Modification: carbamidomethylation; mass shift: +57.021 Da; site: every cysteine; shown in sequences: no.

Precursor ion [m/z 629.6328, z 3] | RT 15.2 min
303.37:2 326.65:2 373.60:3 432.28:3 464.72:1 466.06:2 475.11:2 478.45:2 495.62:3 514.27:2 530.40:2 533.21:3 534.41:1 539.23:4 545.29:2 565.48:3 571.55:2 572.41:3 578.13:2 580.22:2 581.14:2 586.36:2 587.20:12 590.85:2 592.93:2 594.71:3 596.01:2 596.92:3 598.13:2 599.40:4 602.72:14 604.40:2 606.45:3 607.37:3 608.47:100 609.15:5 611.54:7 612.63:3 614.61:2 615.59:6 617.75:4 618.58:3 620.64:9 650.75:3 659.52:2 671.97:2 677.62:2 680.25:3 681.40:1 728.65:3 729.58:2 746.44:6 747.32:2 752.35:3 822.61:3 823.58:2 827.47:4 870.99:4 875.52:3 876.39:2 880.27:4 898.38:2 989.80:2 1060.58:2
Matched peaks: y2 +RK (303.37) | y6 (746.44) | y7 +E (875.52) | y9 +AN (1060.58) | y10++ +M[+15.9949] (604.40) | b4 (533.21) | b6 +FM[+15.9949] (827.47) | y6 isotope (747.32) | y7 isotope (876.39)
Top hit: M[+15.9949]RQTFM[+15.9949]ANESNIERK
Confidence: very strong, 99%
Modifications: oxidation on M1 and oxidation on M6
Elemental formula: C76H127N25O27S2
Error: -0.5 ppm
Explained intensity: 9%
Backbone bonds with an ion: 6 of 14
From protein: Large ribosomal subunit protein uL13 (rplM, A6QJ60)
Residues whose order the peaks leave open: M1-T4, A7-N8, S10-E13, R14-K15

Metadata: The sample originates from Staphylococcus aureus subsp. aureus str. Newman. Sample conditions: strain: Newman; material: cells; medium: chemically defined medium without methionine; treatment: methionine addition after methionine deprivation; dose: 10 mM methionine; time: 60 min after methionine addition; method: Orbitrap Elite, label-free. Peptides were produced with trypsin as the protease. MS/MS fragmentation: CID. Low-resolution MS/MS; allow 0.5 m/z on fragment masses.